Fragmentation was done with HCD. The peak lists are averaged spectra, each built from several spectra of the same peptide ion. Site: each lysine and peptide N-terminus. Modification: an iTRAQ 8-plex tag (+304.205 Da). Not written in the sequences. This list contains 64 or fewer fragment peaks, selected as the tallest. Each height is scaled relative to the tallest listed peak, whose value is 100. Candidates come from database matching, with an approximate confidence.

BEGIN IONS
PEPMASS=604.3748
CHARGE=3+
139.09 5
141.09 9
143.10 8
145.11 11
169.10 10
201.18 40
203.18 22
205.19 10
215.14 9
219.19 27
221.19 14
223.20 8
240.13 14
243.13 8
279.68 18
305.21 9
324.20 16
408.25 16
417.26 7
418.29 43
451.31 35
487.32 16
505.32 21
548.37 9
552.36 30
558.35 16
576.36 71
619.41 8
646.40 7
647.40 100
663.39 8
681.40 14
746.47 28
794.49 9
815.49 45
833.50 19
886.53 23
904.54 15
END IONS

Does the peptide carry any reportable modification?
Negative.

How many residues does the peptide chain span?
It has 12 residues.

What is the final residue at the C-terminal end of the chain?
Lysine, written K.

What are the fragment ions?
451.31 y1 +K
552.36 y2 +T
681.40 y3 +E
794.49 y4 +L
418.29 b1 +L
505.32 b2 +S
576.36 b3 +A
647.40 b4 +A
746.47 b5 +V
833.50 b6 +S
904.54 b7 +A
663.39 y3-18
487.32 b2-18
558.35 b3-18
815.49 b6-18
886.53 b7-18
548.37 a3
619.41 a4
215.14 int. LE-28
243.13 int. LE
305.21 tag ion

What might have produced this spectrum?
LSAAVSAILETK 0.99

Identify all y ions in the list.
y1, y2, y3 and y4.

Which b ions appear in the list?
b1, b2, b3, b4, b5, b6 and b7.